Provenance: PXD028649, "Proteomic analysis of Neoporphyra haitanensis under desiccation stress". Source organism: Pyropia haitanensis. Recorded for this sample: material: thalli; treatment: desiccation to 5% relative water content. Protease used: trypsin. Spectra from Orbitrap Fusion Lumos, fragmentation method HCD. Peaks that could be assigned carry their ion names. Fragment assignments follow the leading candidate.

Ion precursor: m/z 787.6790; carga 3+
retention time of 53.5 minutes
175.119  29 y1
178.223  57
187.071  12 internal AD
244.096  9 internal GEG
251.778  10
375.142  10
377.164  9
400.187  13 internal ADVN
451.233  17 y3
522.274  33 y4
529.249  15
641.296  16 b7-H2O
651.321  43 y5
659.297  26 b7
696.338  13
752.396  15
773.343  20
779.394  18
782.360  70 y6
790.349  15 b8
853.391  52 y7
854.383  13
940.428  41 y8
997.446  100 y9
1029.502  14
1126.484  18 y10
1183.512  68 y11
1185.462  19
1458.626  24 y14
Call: TSADVNAMLSGMGEGSAMEAFER
Confidence in the match: 99%
PTMs: none | Elemental formula: C95H153N27O37S3 | Theoretical neutral mass: 2360.0083 Da | Explained intensity: 73% | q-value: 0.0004 | Protein: Uncharacterized protein (I4F81_005694, A0ACC3BYZ2) | Location: 197-219 | Order not shown by the fragments: T1-A7, S10-M12, F21-E22